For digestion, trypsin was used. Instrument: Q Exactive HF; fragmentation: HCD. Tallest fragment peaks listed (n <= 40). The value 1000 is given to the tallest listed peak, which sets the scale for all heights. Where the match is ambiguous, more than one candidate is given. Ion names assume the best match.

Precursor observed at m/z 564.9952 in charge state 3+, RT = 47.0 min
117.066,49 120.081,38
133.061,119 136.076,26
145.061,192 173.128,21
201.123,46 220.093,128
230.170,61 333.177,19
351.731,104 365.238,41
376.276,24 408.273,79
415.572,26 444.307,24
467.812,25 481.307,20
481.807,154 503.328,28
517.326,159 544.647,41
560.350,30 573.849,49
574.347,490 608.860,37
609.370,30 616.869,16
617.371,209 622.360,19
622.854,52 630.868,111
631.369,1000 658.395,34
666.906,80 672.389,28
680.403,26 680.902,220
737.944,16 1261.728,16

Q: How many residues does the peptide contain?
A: Number of residues: 12.

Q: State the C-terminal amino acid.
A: G, that is, glycine.

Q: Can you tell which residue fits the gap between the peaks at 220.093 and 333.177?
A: Measured gap 113.084 versus residue mass 113.084: a match to leucine or isoleucine (L/I).

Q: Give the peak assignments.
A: y2 (133.06) | y3 (220.09) | y4 (333.18) | b2^2+ (351.73) | b3^2+ (408.27) | b4^2+ (481.81) | b5^2+ (517.33) | b6^2+ (574.35) | b7 (1261.73) | b7^2+ (631.37) | b8^2+ (680.90) | b7-H2O^2+ (622.36) | b7-NH3^2+ (622.85) | b8-NH3^2+ (672.39) | internal SG-CO (117.07) | internal SG (145.06) | internal LS-CO (173.13) | internal LS (201.12) | imm. F (120.08) | whole tag (230.17)

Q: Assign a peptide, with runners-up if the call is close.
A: (tmt)-K(tmt)DLFANNVLSGG (prob. 0.99)

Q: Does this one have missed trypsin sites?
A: The enzyme failed to cut after K1, giving a count of 1.

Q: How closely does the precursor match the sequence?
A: The calculated m/z equals 564.9943; accordingly, the error equals +1.5 ppm.

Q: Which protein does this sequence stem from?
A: Skeletal muscle actin 1 (ActSK1, A0A0B5J9E4), residues 292 to 303.